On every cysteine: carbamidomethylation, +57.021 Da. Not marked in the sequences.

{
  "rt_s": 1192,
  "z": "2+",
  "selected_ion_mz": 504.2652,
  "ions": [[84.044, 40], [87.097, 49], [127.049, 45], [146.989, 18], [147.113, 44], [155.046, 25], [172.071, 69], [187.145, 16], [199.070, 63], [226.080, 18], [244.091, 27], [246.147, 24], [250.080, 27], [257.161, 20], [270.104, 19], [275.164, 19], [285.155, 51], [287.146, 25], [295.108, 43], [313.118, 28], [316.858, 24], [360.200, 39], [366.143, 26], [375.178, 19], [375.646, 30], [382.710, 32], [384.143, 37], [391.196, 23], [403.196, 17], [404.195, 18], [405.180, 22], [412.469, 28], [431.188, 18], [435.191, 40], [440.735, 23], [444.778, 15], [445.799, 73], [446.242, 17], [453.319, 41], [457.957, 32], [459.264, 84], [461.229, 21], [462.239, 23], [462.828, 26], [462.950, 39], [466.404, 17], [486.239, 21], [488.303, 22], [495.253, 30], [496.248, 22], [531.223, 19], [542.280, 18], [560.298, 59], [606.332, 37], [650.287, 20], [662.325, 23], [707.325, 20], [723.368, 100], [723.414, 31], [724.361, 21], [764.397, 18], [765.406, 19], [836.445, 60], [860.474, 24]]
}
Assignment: GNIYVADQK
Certainty: almost certain
PTMs: none
Cleavages seen: 5 of 8
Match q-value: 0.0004
Source protein: NHL repeat-containing protein 2 (L484_027807, W9RD48)
Observed mass: 1006.516 Da
Order not fixed by the main ion series: G1-N2, A6-Q8
Assigned peaks: 84.044 is imm. Q-NH3 | 147.113 is y1 | 155.046 is b2-NH3 | 172.071 is b2 | 257.161 is a3 | 285.155 is b3 | 391.196 is internal-NIY | 431.188 is b4-NH3 | 461.229 is y4 | 495.253 is prec-H2O 2+ | 560.298 is y5 | 723.368 is y6 | 836.445 is y7

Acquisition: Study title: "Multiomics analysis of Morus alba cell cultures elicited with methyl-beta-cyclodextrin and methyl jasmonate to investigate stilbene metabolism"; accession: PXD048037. The sample originates from Morus alba. Sample details: material: suspension culture cells; extract: total protein, phenol extraction, tryptic digest; time: 24 h. Protein digestion was performed with trypsin. Spectra were acquired by CID fragmentation; the instrument was 6550 iFunnel Q-TOF LC/MS.